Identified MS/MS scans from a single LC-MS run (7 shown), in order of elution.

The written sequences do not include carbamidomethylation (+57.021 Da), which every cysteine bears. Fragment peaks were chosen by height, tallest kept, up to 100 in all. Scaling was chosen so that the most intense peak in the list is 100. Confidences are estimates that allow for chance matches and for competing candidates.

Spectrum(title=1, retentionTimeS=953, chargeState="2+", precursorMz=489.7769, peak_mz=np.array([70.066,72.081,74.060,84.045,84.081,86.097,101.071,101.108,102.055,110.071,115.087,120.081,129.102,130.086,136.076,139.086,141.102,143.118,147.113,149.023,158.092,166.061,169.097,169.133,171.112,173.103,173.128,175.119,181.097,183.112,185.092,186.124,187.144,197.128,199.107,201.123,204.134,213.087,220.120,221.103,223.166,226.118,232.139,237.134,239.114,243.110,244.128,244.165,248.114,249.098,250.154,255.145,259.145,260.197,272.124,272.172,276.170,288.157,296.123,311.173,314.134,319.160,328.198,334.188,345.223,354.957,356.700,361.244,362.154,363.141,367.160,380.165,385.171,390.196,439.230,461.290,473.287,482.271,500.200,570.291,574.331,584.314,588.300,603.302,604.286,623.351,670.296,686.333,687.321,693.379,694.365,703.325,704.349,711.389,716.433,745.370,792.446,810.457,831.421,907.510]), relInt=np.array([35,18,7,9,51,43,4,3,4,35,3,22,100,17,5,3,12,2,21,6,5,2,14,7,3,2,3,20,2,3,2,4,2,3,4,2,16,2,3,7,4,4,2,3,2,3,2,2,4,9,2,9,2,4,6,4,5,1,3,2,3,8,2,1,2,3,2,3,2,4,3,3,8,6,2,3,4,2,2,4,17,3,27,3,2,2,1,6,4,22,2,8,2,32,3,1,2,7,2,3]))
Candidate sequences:
1. APVHTQLGR (0.99)
Monoisotopic mass: 977.5407 Da; Error: -1.4 ppm; Matched intensity: 38%; Order not fixed by the main ion series: none
Peak identities:
- y1, 175.119
- y2, 232.139
- y3, 345.223
- y4, 473.287
- y5, 574.331
- y6, 711.389
- y7, 810.457
- y8, 907.510
- b2, 169.097
- y1-NH3, 158.092
- y3-NH3, 328.198
- y6-H2O, 693.379
- y6-NH3, 694.365
- y7-H2O, 792.446
- b3-H2O, 250.154
- a2, 141.102
- internal PVH, 334.188
- P immonium, 70.066
- V immonium, 72.081
- T immonium, 74.060
- Q-NH3 immonium, 84.045
- L/I immonium, 86.097
- Q immonium, 101.071
- H immonium, 110.071
Apparently also in the isolation window: FKDPTADGK, 2+, precursor 489.75. Ions: y1 147.113, y2 204.134, b2 276.170, y3 319.160, y4 390.196, y6 588.300, y7 703.325, y8 831.421

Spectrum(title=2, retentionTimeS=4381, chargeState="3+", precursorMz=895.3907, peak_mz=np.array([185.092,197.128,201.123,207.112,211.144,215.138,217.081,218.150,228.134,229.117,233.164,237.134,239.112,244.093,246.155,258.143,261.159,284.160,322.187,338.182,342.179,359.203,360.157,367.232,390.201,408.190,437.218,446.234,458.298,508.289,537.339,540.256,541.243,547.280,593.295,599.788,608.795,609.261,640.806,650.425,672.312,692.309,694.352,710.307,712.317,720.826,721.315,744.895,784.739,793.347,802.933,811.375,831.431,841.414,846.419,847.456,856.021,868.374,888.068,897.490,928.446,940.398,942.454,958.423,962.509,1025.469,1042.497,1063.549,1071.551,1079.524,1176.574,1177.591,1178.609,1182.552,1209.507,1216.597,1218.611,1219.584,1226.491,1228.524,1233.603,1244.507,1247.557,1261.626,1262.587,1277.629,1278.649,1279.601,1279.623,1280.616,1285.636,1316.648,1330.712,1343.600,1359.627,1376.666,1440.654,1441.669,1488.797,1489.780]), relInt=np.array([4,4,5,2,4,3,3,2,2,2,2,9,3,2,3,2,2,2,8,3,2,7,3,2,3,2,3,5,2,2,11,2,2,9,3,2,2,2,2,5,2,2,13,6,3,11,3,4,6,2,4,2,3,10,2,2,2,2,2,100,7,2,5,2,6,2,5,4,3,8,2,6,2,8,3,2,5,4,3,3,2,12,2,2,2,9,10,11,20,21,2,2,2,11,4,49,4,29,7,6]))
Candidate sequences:
1. VHTDSSTTEGNDPPGM(ox)NSFFTSPSR (0.99)
Monoisotopic mass: 2683.1456 Da; Error: +1.7 ppm; Matched intensity: 25%; Order not fixed by the main ion series: V1-H2, D4-E9, G10-D12, P14-M16, P23-R25
Peak identities:
- y3, 359.203
- y4, 446.234
- y5, 547.280
- y6, 694.352
- y7, 841.414
- y8, 928.446
- y9, 1042.497
- y12, 1343.600
- y12(2+), 672.312
- y13, 1440.654
- y13(2+), 720.826
- b2, 237.134
- b3, 338.182
- b9, 958.423
- b12, 1244.507
- y3-NH3, 342.179
- y9-NH3, 1025.469
- y11-CH4SO, 1182.552
- y11-H2O, 1228.524
- y12-CH4SO, 1279.601
- y13-NH3(2+), 712.317
- b6-H2O, 609.261
- b7-H2O, 710.307
- b9-H2O, 940.398
- b12-H2O, 1226.491

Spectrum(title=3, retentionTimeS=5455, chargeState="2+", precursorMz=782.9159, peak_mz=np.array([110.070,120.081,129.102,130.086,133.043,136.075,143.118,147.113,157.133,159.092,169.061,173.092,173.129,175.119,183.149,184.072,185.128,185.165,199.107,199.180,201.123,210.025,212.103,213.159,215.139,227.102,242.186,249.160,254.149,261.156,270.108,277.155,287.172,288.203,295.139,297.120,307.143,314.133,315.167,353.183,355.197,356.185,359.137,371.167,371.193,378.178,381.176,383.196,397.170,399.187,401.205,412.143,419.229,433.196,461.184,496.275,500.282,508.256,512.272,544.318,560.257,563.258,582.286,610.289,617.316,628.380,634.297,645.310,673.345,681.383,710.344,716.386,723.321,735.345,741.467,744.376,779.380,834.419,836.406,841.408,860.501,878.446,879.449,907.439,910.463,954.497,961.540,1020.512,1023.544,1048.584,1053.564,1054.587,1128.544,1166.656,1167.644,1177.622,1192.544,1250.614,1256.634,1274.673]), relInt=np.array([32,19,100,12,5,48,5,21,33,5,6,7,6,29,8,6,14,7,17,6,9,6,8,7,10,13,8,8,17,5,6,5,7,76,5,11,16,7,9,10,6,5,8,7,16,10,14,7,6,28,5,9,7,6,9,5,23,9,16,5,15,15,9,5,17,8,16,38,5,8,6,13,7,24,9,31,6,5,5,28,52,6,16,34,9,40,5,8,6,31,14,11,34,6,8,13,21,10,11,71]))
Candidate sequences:
1. (pyro)-QTSVLVICHQAVAR (0.90)
Monoisotopic mass: 1563.8191 Da; Error: -1.2 ppm; Matched intensity: 16%; Order not fixed by the main ion series: Q1-V4, Q10-A13
Peak identities:
- y1, 175.119
- y5, 544.318
- y6, 681.383
- y7, 841.408
- y8, 954.497
- y9, 1053.564
- y10, 1166.656
- b4, 399.187
- b5, 512.272
- b4-H2O, 381.176
- a4, 371.193
- H immonium, 110.070
- C(cam) immonium, 133.043

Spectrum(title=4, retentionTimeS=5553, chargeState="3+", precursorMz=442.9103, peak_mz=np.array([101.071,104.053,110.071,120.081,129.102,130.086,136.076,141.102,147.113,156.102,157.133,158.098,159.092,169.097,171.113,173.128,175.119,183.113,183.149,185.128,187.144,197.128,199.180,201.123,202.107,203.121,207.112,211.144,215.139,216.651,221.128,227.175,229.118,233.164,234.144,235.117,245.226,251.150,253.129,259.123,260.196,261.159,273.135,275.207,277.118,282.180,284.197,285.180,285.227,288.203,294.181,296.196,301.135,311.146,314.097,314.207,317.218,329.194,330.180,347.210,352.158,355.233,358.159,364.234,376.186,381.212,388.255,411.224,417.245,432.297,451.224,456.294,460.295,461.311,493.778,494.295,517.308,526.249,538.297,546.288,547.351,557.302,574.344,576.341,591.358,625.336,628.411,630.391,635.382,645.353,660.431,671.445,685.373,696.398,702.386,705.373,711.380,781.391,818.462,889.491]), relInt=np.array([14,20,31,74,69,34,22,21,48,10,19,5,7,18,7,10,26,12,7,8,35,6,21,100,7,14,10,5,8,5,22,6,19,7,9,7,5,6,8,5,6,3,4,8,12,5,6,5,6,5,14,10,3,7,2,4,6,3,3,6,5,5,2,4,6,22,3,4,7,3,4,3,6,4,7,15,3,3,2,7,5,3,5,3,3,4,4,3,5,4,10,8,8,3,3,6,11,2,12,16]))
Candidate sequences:
1. KAFINQMISFK (0.90)
Monoisotopic mass: 1325.7166 Da; Error: -5.7 ppm; Matched intensity: 33%; Order not fixed by the main ion series: K1-F3
Peak identities:
- y1, 147.113
- y2, 294.181
- y3, 381.212
- y4, 494.295
- y5, 625.336
- b3, 347.210
- b4, 460.295
- b5, 574.344
- b6, 702.386
- y1-H2O, 129.102
- y1-NH3, 130.086
- b2-NH3, 183.113
- b3-H2O, 329.194
- b3-NH3, 330.180
- b5-NH3, 557.302
- b6-NH3, 685.373
- a4, 432.297
- Q immonium, 101.071
- M immonium, 104.053
- F immonium, 120.081

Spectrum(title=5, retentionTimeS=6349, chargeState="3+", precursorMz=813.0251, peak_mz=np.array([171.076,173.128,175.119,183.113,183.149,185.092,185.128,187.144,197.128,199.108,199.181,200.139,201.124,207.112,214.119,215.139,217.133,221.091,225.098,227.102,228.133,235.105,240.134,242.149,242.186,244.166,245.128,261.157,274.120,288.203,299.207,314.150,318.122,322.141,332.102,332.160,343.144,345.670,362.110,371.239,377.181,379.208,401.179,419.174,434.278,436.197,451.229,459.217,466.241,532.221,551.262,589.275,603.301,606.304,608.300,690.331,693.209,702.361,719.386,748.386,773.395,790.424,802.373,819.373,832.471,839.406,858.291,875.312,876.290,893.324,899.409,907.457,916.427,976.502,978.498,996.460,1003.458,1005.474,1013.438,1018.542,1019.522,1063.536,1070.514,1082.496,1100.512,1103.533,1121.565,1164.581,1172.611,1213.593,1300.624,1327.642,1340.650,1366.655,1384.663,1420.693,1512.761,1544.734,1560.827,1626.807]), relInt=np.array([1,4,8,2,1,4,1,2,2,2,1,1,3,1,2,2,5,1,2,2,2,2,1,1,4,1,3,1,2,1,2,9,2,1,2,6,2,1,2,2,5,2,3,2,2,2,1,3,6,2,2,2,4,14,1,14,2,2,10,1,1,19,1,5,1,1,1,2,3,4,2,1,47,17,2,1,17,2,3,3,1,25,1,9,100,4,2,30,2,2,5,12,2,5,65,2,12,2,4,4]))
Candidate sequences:
1. LSCGNCNSPFSIPSPESHSFGR (0.99)
Monoisotopic mass: 2436.0587 Da; Error: -2.1 ppm; Matched intensity: 48%; Order not fixed by the main ion series: L1-S2, C3-N5, C6-S8, P9-F10, F20-G21
Peak identities:
- y1, 175.119
- y3, 379.208
- y4, 466.241
- y5, 603.301
- y6, 690.331
- y6(2+), 345.670
- y7, 819.373
- y8, 916.427
- y9, 1003.458
- y10, 1100.512
- y11, 1213.593
- y12, 1300.624
- y14, 1544.734
- b2, 201.124
- b5, 532.221
- b8, 893.324
- y8-NH3, 899.409
- y10-H2O, 1082.496
- b2-H2O, 183.113
- b3-H2O, 343.144
- b8-H2O, 875.312
- b8-NH3, 876.290
- a2, 173.128
- internal SP, 185.092
- internal PE-CO, 199.108
- internal FS-CO, 207.112
- internal PF-CO, 217.133
- internal SH, 225.098
- internal PE, 227.102
- internal FS, 235.105
- internal PF, 245.128
- internal SPF-H2O, 314.150
- internal CGN, 332.102
- internal SPF, 332.160
- internal CNS, 362.110

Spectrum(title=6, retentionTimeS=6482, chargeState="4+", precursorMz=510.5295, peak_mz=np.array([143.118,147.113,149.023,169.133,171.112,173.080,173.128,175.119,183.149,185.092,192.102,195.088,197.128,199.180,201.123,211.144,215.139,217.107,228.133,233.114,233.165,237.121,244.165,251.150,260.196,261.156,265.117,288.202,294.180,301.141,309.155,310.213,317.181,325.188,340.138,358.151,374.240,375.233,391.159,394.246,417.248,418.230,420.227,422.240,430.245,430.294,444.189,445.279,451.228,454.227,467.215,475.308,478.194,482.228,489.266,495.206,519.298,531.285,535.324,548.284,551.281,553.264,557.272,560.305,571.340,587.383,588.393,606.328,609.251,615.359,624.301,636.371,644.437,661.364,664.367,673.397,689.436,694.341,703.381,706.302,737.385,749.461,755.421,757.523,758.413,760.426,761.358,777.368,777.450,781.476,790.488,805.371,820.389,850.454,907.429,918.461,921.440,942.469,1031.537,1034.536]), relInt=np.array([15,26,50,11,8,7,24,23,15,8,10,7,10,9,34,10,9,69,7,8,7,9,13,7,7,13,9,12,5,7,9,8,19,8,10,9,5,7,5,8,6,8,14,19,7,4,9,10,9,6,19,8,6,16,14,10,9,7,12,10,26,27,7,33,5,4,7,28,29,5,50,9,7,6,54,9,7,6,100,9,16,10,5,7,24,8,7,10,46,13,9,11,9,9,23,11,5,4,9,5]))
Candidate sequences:
1. HGYHNPVLLLHPLGGWTK (0.90)
Monoisotopic mass: 2038.0901 Da; Error: -0.6 ppm; Matched intensity: 13%; Order not fixed by the main ion series: H1-G2, L10-H11, G14-T17
Peak identities:
- y1, 147.113
- y5, 548.284
- y6, 661.364
- y7, 758.413
- b2, 195.088
- b3, 358.151
- b4, 495.206
- b5, 609.251
- b6, 706.302
- b7, 805.371
- b8, 918.461
- b9, 1031.537
- b3-H2O, 340.138
- a4, 467.215

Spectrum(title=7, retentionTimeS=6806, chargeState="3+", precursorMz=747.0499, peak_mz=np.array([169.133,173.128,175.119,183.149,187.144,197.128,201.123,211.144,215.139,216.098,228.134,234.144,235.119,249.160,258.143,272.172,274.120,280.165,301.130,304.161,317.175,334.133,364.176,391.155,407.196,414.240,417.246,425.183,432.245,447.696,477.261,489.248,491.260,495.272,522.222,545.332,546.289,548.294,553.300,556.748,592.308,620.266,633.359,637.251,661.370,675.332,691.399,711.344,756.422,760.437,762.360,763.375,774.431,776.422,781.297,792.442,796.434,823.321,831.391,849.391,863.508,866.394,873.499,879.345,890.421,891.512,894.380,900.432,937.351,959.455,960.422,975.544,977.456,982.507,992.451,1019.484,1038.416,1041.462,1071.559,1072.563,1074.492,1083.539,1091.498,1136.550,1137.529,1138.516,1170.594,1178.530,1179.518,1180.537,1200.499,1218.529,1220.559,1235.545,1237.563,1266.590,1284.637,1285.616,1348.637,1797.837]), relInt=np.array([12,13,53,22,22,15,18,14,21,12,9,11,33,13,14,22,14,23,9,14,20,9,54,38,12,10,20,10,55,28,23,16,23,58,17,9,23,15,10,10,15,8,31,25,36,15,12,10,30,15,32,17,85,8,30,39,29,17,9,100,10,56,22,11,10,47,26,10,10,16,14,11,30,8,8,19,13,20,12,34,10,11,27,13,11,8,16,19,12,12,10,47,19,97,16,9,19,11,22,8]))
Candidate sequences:
1. HPFIPVTVIGSNQSSEELER (0.99)
Monoisotopic mass: 2238.1281 Da; Error: -0.1 ppm; Matched intensity: 47%; Order not fixed by the main ion series: H1-P2, F3-I4, P5-V6
Peak identities:
- y1, 175.119
- y2, 304.161
- y3, 417.246
- y4, 546.289
- y5, 675.332
- y6, 762.360
- y7, 849.391
- y8, 977.456
- y9, 1091.498
- y10, 1178.530
- y11, 1235.545
- y12, 1348.637
- b2, 235.119
- b4, 495.272
- b6, 691.399
- b7, 792.442
- b8, 891.512
- y7-H2O, 831.391
- y8-NH3, 960.422
- y11-NH3, 1218.529
- b3-H2O, 364.176
- b4-H2O, 477.261
- b7-H2O, 774.431
- b8-H2O, 873.499
- internal PV-CO, 169.133
- internal VT-CO, 173.128
- internal IP-CO, 183.149
- internal PV, 197.128
- internal VT, 201.123
- internal IP, 211.144
- internal QS, 216.098
- internal IGS, 258.143

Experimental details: Biological source: Schistosoma mansoni. Sample details: material: male head; time: adult, 45 days after mouse infection; sex: male. Cleavage enzyme: trypsin.